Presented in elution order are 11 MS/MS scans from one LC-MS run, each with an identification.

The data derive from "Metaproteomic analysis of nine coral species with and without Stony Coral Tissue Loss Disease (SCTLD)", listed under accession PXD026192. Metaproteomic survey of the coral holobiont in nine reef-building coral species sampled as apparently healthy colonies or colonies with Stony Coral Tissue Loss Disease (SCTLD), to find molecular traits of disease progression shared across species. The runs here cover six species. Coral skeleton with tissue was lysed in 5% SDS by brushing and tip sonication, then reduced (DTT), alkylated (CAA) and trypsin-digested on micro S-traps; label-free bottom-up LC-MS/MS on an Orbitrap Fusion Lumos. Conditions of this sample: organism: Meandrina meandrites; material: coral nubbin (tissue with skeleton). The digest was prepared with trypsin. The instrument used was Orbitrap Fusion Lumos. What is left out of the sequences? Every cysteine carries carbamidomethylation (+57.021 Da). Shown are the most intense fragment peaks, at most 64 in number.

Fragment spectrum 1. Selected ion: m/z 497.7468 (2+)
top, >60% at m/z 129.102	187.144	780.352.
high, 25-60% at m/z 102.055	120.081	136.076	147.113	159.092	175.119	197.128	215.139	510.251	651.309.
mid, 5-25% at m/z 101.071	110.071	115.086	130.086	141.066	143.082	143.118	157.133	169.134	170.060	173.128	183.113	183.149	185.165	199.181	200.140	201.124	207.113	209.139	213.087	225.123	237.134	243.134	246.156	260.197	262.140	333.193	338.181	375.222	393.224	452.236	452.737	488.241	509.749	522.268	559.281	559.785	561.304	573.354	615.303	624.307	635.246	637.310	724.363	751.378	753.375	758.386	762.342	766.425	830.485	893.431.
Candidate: TLEEEFAR [firm, 99%]
Monoisotopic mass: 993.4767 Da | Bonds covered: 7 of 7 | Precursor neutral mass: 993.479 Da
Fragment annotation:
m/z 175.119: y1
m/z 246.156: y2
m/z 393.224: y3
m/z 522.268: y4
m/z 651.309: y5
m/z 780.352: y6
m/z 893.431: y7
m/z 215.139: b2
m/z 762.342: y6-18
m/z 197.128: b2-18
m/z 187.144: a2
m/z 102.055: Imm-E
m/z 120.081: Imm-F

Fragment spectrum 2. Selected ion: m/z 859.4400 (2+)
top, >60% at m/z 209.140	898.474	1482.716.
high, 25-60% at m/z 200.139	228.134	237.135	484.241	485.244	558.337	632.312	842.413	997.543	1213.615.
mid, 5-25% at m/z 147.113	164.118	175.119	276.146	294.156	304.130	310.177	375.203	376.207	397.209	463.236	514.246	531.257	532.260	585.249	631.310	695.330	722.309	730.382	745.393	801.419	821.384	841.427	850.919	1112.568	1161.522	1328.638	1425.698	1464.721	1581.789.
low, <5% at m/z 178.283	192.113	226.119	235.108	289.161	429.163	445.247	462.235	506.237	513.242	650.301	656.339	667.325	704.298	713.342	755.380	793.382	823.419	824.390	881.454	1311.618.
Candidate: HVGPNTDVPAGDIGVGGR [firm, 99%]
Monoisotopic mass: 1716.8543 Da | Bonds covered: 12 of 17 | Precursor neutral mass: 1716.865 Da
Fragment annotation:
m/z 175.119: y1
m/z 289.161: y3
m/z 445.247: y5
m/z 558.337: y6
m/z 730.382: y8
m/z 801.419: y9
m/z 898.474: y10
m/z 997.543: y11
m/z 1112.568: y12
m/z 1213.615: y13
m/z 237.135: b2
m/z 294.156: b3
m/z 656.339: y7-17
m/z 881.454: y10-17
m/z 1464.721: y16-17
m/z 276.146: b3-18
m/z 704.298: b7-17
m/z 514.246: b11-18^2+
m/z 209.140: a2
m/z 850.919: p-17^2+
m/z 226.119: PAG internal

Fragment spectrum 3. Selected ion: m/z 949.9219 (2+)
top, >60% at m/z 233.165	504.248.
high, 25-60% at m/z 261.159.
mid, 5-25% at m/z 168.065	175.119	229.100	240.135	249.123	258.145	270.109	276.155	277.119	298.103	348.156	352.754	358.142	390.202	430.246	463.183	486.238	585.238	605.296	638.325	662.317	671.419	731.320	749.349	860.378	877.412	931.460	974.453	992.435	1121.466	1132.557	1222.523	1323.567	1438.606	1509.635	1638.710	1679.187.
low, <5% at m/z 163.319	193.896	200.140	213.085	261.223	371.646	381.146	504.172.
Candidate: IFEADTTEDQSGTPMEK [firm, 99%]
Monoisotopic mass: 1897.8251 Da | Bonds covered: 13 of 16 | Precursor neutral mass: 1897.829 Da
Fragment annotation:
m/z 276.155: y2
m/z 504.248: y4
m/z 605.296: y5
m/z 662.317: y6
m/z 749.349: y7
m/z 877.412: y8
m/z 992.435: y9
m/z 1121.466: y10
m/z 1222.523: y11
m/z 1323.567: y12
m/z 1438.606: y13
m/z 1509.635: y14
m/z 261.159: b2
m/z 390.202: b3
m/z 258.145: y2-18
m/z 486.238: y4-18
m/z 860.378: y8-17
m/z 233.165: a2
m/z 229.100: PM internal
m/z 249.123: FE-28 internal
m/z 277.119: FE internal
m/z 348.156: FEA internal
m/z 358.142: PME internal
m/z 463.183: FEAD internal

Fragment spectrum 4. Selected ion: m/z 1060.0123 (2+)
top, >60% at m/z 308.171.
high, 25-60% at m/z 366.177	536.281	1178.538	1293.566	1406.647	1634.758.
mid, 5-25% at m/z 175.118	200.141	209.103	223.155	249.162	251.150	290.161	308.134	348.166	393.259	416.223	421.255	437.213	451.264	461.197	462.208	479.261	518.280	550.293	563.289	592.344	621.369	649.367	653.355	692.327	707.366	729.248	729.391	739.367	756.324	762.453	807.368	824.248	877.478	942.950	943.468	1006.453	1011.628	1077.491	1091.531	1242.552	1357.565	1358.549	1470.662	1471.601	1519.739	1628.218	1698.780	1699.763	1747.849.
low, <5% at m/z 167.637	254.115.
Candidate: VAHLDILDTAGQEEFSAM(ox)R [good, 90%]
Monoisotopic mass: 2118.0052 Da | Bonds covered: 8 of 18 | Precursor neutral mass: 2118.010 Da
Fragment annotation:
m/z 175.118: y1
m/z 756.324: y6
m/z 1242.552: y11
m/z 1357.565: y12
m/z 1470.662: y13
m/z 1698.780: y15
m/z 308.171: b3
m/z 421.255: b4
m/z 536.281: b5
m/z 649.367: b6
m/z 762.453: b7
m/z 877.478: b8
m/z 416.223: y4-64
m/z 462.208: y4-18
m/z 563.289: y5-64
m/z 1006.453: y9-64
m/z 1077.491: y10-64
m/z 1178.538: y11-64
m/z 1293.566: y12-64
m/z 1406.647: y13-64
m/z 1519.739: y14-64
m/z 1634.758: y15-64
m/z 1747.849: y16-64
m/z 290.161: b3-18
m/z 518.280: b5-18
m/z 393.259: a4
m/z 621.369: a6
m/z 366.177: HLD internal
m/z 437.213: AHLD internal
m/z 479.261: HLDI internal

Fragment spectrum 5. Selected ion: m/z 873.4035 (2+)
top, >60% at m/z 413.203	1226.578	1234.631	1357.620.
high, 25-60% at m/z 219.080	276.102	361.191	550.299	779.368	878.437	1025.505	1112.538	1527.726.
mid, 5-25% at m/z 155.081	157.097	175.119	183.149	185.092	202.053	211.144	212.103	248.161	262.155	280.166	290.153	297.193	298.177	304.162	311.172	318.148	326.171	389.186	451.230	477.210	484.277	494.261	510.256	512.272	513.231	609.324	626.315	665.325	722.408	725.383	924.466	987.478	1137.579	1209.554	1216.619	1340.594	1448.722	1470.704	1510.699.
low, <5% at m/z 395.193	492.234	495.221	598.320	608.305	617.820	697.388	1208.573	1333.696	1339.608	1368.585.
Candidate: AM(ox)GIMNSFVNDVFER [firm, 99%]
Monoisotopic mass: 1744.7913 Da | Bonds covered: 13 of 14 | Precursor neutral mass: 1744.792 Da
Fragment annotation:
m/z 175.119: y1
m/z 304.162: y2
m/z 451.230: y3
m/z 550.299: y4
m/z 665.325: y5
m/z 779.368: y6
m/z 878.437: y7
m/z 1025.505: y8
m/z 1112.538: y9
m/z 1226.578: y10
m/z 1357.620: y11
m/z 1470.704: y12
m/z 1527.726: y13
m/z 219.080: b2
m/z 276.102: b3
m/z 389.186: b4
m/z 1208.573: y10-18
m/z 1209.554: y10-17
m/z 1339.608: y11-18
m/z 1340.594: y11-17
m/z 1510.699: y13-17
m/z 155.081: b2-64
m/z 212.103: b3-64
m/z 361.191: a4
m/z 318.148: M(ox)GI internal

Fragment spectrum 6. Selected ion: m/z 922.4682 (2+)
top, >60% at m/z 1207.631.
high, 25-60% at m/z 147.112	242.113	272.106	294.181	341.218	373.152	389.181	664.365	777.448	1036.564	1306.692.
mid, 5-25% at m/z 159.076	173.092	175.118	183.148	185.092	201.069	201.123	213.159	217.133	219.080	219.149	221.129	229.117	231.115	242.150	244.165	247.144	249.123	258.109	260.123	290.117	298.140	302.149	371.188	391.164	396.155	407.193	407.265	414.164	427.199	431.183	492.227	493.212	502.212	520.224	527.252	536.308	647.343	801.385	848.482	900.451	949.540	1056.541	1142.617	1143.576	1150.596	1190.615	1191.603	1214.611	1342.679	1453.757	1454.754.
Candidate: MSATFVGNSTAIQELFK [firm, 99%]
Monoisotopic mass: 1842.9186 Da | Bonds covered: 15 of 16 | Precursor neutral mass: 1842.922 Da
Fragment annotation:
m/z 147.112: y1
m/z 294.181: y2
m/z 407.265: y3
m/z 536.308: y4
m/z 664.365: y5
m/z 777.448: y6
m/z 848.482: y7
m/z 949.540: y8
m/z 1036.564: y9
m/z 1150.596: y10
m/z 1207.631: y11
m/z 1306.692: y12
m/z 1453.757: y13
m/z 219.080: b2
m/z 290.117: b3
m/z 391.164: b4
m/z 647.343: y5-17
m/z 1190.615: y11-17
m/z 201.069: b2-18
m/z 272.106: b3-18
m/z 373.152: b4-18
m/z 520.224: b5-18
m/z 159.076: SA internal
m/z 173.092: AT internal
m/z 219.149: FV-28 internal
m/z 221.129: TF-28 internal
m/z 231.115: TF-18 internal
m/z 242.113: SAT-18 internal
m/z 242.150: IQ internal
m/z 247.144: FV internal
m/z 249.123: TF internal
m/z 258.109: QE internal
m/z 260.123: SAT internal
m/z 407.193: SATF internal
m/z 1454.754: y13 13C

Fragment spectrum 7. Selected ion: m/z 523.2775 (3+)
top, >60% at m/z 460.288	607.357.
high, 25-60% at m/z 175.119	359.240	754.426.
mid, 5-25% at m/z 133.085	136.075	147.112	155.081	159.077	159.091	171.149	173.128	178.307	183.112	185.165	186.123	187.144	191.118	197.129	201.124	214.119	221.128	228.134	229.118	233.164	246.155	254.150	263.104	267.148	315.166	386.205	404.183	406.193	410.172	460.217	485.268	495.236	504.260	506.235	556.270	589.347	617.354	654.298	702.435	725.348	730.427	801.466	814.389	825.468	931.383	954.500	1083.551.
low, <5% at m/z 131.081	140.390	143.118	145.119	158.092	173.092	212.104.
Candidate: ASINVEEAFFTLAR [firm, 99%]
Monoisotopic mass: 1566.8042 Da | Bonds covered: 11 of 13 | Precursor neutral mass: 1566.811 Da
Fragment annotation:
m/z 175.119: y1
m/z 246.155: y2
m/z 359.240: y3
m/z 460.288: y4
m/z 607.357: y5
m/z 754.426: y6
m/z 825.468: y7
m/z 954.500: y8
m/z 1083.551: y9
m/z 159.077: b2
m/z 386.205: b4
m/z 485.268: b5
m/z 814.389: b8
m/z 158.092: y1-17
m/z 589.347: y5-18
m/z 254.150: b3-18
m/z 725.348: b7-18
m/z 131.081: a2
m/z 173.128: SI-28 internal
m/z 183.112: SI-18 internal
m/z 186.123: NV-28 internal
m/z 201.124: SI internal
m/z 214.119: NV internal
m/z 228.134: IN internal
m/z 229.118: VE internal
m/z 315.166: SIN internal

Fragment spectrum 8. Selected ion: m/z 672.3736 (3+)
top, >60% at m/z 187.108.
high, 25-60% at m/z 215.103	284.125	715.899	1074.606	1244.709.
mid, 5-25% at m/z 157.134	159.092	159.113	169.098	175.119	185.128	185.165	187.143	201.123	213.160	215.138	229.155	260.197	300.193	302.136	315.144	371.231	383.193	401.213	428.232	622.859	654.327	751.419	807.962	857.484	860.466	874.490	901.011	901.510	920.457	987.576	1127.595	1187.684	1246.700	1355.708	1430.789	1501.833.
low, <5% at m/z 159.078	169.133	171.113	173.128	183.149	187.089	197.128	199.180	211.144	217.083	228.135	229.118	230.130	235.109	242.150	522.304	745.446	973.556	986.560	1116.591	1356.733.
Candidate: DVSVIAWGLSLERPTMIK [firm, 99%]
Monoisotopic mass: 2014.0921 Da | Bonds covered: 12 of 17 | Precursor neutral mass: 2014.099 Da
Fragment annotation:
m/z 260.197: y2
m/z 745.446: y6
m/z 874.490: y7
m/z 987.576: y8
m/z 1074.606: y9
m/z 1187.684: y10
m/z 1244.709: y11
m/z 622.859: y11^2+
m/z 1430.789: y12
m/z 715.899: y12^2+
m/z 1501.833: y13
m/z 751.419: y13^2+
m/z 807.962: y14^2+
m/z 857.484: y15^2+
m/z 901.011: y16^2+
m/z 215.103: b2
m/z 302.136: b3
m/z 284.125: b3-18
m/z 383.193: b4-18
m/z 187.108: a2
m/z 157.134: IA-28 internal
m/z 171.113: GL internal
m/z 173.128: LS-28 internal
m/z 185.128: IA internal
m/z 185.165: VI-28 internal
m/z 201.123: LS internal
m/z 213.160: VI internal
m/z 300.193: SVI internal
m/z 315.144: AWG internal
m/z 371.231: SVIA internal
m/z 428.232: IAWG internal
m/z 159.092: Imm-W
m/z 901.510: y16^2+ 13C

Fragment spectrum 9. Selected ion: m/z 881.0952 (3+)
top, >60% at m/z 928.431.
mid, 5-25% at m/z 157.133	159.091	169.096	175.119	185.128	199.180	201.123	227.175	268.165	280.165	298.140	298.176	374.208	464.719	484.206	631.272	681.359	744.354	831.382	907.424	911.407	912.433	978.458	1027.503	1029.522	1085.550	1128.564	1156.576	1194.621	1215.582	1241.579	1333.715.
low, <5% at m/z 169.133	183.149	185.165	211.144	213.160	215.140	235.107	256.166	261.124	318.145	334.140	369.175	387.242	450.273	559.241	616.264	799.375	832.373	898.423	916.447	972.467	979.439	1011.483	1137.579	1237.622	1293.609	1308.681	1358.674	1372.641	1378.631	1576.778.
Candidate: VSVPAEADFLYAYSTVPGYYSWR [good, 90%]
Monoisotopic mass: 2640.2537 Da | Bonds covered: 9 of 22 | Precursor neutral mass: 2640.264 Da
Fragment annotation:
m/z 175.119: y1
m/z 831.382: y6
m/z 928.431: y7
m/z 464.719: y7^2+
m/z 1027.503: y8
m/z 1128.564: y9
m/z 1215.582: y10
m/z 1378.631: y11
m/z 916.447: b9
m/z 1029.522: b10
m/z 911.407: y7-17
m/z 169.096: b2-18
m/z 268.165: b3-18
m/z 898.423: b9-18
m/z 201.123: TV internal
m/z 235.107: YA internal
m/z 280.165: TVP-18 internal
m/z 298.140: PAE internal
m/z 298.176: TVP internal
m/z 318.145: PGY internal
m/z 334.140: ADF internal
m/z 369.175: PAEA internal
m/z 484.206: PAEAD internal
m/z 631.272: PAEADF internal
m/z 159.091: Imm-W

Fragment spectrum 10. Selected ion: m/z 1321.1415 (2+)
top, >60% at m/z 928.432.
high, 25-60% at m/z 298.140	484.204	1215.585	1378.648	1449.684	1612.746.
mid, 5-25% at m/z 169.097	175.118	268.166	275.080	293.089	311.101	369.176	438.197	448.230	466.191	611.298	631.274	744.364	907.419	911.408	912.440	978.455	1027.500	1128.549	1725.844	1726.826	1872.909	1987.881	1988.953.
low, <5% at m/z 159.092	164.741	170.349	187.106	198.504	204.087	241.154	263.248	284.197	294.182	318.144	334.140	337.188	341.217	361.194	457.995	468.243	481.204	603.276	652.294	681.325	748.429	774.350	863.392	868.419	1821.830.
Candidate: VSVPAEADFLYAYSTVPGYYSWR [firm, 99%]
Monoisotopic mass: 2640.2537 Da | Bonds covered: 15 of 22 | Precursor neutral mass: 2640.268 Da
Fragment annotation:
m/z 175.118: y1
m/z 361.194: y2
m/z 448.230: y3
m/z 611.298: y4
m/z 774.350: y5
m/z 928.432: y7
m/z 1027.500: y8
m/z 1128.549: y9
m/z 1215.585: y10
m/z 1378.648: y11
m/z 1449.684: y12
m/z 1612.746: y13
m/z 1725.844: y14
m/z 1872.909: y15
m/z 187.106: b2
m/z 911.408: y7-17
m/z 681.325: y11-17^2+
m/z 169.097: b2-18
m/z 268.166: b3-18
m/z 298.140: PAE internal
m/z 318.144: PGY internal
m/z 334.140: ADF internal
m/z 369.176: PAEA internal
m/z 484.204: PAEAD internal
m/z 631.274: PAEADF internal
m/z 159.092: Imm-W

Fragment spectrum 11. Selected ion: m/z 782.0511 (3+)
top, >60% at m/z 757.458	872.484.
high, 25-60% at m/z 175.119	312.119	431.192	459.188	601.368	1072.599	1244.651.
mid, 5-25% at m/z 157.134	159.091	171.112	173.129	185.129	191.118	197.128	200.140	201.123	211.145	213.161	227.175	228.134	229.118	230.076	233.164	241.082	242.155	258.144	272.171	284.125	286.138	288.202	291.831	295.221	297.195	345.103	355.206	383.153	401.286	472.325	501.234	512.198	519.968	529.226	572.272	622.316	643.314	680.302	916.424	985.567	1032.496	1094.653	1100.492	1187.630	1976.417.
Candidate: (pyro)-QEAFLADDNLGDSLDGVEALIR [firm, 99%]
Monoisotopic mass: 2343.1230 Da | Bonds covered: 16 of 21 | Precursor neutral mass: 2343.131 Da
Fragment annotation:
m/z 175.119: y1
m/z 288.202: y2
m/z 401.286: y3
m/z 472.325: y4
m/z 601.368: y5
m/z 757.458: y7
m/z 872.484: y8
m/z 985.567: y9
m/z 1072.599: y10
m/z 1187.630: y11
m/z 1244.651: y12
m/z 241.082: b2
m/z 312.119: b3
m/z 459.188: b4
m/z 572.272: b5
m/z 643.314: b6
m/z 1100.492: b10
m/z 284.125: a3
m/z 431.192: a4
m/z 157.134: LA-28 internal
m/z 171.112: LG internal
m/z 173.129: SL-28 internal
m/z 185.129: LA internal
m/z 200.140: NL-28 internal
m/z 201.123: SL internal
m/z 227.175: LI internal
m/z 228.134: NL internal
m/z 229.118: LD internal
m/z 230.076: DN internal
m/z 286.138: LGD internal
m/z 345.103: DDN internal